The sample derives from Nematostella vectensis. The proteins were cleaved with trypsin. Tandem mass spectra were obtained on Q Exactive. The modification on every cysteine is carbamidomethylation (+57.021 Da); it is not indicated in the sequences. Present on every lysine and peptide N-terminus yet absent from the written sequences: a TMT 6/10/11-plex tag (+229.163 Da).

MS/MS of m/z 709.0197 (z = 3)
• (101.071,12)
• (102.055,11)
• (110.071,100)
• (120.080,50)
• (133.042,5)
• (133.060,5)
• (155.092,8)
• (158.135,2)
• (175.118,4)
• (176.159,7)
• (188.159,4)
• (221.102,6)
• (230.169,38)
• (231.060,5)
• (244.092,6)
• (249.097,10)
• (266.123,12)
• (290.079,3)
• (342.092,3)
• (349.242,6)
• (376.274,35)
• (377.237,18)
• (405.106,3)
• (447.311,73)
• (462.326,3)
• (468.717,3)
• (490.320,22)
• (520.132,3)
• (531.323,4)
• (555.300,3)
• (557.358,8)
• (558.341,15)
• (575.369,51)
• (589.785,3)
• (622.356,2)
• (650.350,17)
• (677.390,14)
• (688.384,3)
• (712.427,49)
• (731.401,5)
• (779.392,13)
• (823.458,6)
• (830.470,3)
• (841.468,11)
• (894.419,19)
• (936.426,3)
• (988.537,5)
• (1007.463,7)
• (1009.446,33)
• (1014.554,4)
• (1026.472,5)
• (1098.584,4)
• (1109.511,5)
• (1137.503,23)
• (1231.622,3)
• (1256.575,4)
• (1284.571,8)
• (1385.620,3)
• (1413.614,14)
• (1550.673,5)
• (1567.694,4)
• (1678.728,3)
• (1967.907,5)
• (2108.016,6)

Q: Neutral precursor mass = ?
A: Take the m/z, subtract 1.00728, multiply what remains by 3, and you get 2124.037 Da.

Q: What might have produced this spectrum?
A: FLCEDDQFEHQAK
Chance of being right: 99%

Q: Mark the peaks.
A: {"immonium Q": 101.071, "immonium E": 102.055, "immonium H": 110.071, "immonium F": 120.080, "immonium C(cam)": 133.042, "whole tag": 230.169, "int DD": 231.060, "int DQ": 244.092, "int HQ": 266.123, "int CE": 290.079, "a(1)+": 349.242, "y(1)+": 376.274, "b(1)+": 377.237, "int CED": 405.106, "y(2)+": 447.311, "a(2)+": 462.326, "b(2)+": 490.320, "int CEDD": 520.132, "y(3)-H2O+": 557.358, "y(3)-NH3+": 558.341, "y(3)+": 575.369, "a(3)+": 622.356, "b(3)+": 650.350, "y(4)+": 712.427, "b(4)+": 779.392, "y(5)-H2O+": 823.458, "y(5)+": 841.468, "b(5)+": 894.419, "y(6)+": 988.537, "b(6)+": 1009.446, "y(7)-H2O+": 1098.584, "a(7)+": 1109.511, "b(7)+": 1137.503, "y(8)+": 1231.622, "a(8)+": 1256.575, "b(8)+": 1284.571, "a(9)+": 1385.620, "b(9)+": 1413.614, "b(10)+": 1550.673, "b(11)+": 1678.728}

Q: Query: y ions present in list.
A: y1, y2, y3, y4, y5, y6 and y8.

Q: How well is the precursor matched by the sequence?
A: The calculated value is m/z 709.0190, and the resulting error is +1.0 ppm.